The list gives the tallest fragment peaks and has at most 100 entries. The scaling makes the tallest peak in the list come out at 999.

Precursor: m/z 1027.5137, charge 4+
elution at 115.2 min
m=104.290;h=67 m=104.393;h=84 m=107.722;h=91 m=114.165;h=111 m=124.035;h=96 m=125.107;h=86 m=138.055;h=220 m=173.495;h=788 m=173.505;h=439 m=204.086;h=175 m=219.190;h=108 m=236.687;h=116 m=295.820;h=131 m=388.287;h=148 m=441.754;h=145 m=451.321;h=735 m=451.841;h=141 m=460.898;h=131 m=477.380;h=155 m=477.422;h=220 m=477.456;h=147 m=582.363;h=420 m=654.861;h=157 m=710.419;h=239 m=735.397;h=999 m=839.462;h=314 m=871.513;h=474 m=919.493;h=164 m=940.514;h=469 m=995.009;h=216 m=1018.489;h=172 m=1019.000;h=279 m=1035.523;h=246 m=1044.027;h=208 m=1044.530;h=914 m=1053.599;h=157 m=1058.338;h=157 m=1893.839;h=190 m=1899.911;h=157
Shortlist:
1) [TMTpro]-SNTQPSSC[Carbamidomethyl]SSEVSK[TMTpro]PDGAGEGPAQSLTEQMK[TMTpro] [good]
Share of listed intensity explained: 45%; Bonds covered: 9 of 30; Protein's organism: Mus musculus
Ions assigned: {"y1 +K[TMTpro]": 451.321, "y2 +M": 582.363, "y3 +Q": 710.419, "y4 +E": 839.462, "y5 +T": 940.514, "y6 +L": 1053.599, "b4": 735.397, "b6 +PS": 919.493, "b14^2+": 1044.530, "b14-H2O^2+": 1035.523}

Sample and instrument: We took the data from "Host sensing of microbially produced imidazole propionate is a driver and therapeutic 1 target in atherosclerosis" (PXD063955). Species: Mus musculus. Proteins were subjected to digestion with trypsin. Data were collected with HCD fragmentation on Orbitrap Fusion.